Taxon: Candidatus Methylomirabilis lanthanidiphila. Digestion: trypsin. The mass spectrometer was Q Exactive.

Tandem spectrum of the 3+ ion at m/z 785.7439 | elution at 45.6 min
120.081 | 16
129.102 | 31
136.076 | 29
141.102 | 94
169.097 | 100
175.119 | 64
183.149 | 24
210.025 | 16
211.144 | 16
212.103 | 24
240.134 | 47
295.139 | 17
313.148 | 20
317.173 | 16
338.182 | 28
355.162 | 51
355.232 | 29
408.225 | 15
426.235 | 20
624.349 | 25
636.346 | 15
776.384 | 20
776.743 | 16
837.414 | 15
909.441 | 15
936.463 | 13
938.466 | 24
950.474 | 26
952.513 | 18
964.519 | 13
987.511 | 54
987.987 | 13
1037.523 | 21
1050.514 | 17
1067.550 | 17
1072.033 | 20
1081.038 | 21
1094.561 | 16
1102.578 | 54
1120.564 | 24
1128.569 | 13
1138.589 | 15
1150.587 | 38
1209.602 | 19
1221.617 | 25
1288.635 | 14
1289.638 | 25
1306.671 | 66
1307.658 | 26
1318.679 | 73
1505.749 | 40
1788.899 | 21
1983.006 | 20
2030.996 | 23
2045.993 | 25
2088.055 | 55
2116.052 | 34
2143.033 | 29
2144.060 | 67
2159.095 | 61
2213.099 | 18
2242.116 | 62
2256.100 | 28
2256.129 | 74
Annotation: y1 = 175.119, y2 = 338.182, y5 = 624.349, y8 = 952.513, y9 = 1067.550, y10 = 1138.589, y11 = 1209.602, y12 = 1306.671, y21 = 2030.996, y23 = 2242.116, b2 = 211.144, b4 = 426.235, b11 = 950.474, b20 = 1788.899, y9-NH3 = 1050.514, y10-H2O = 1120.564, y12-NH3 = 1289.638, y17-NH3²⁺ = 837.414, b4-H2O = 408.225, b13-H2O = 1128.569, a2 = 183.149, int(LS[Dehydrated]G) = 240.134, int(PNT-H2O) = 295.139, int(PNT) = 313.148, int(PAAD) = 355.162, imm. Y = 136.076
Best candidate: LPNTLS[Dehydrated]GGGGNVPAADNTLGTKYR [likely]
Neutral mass: 2354.210 Da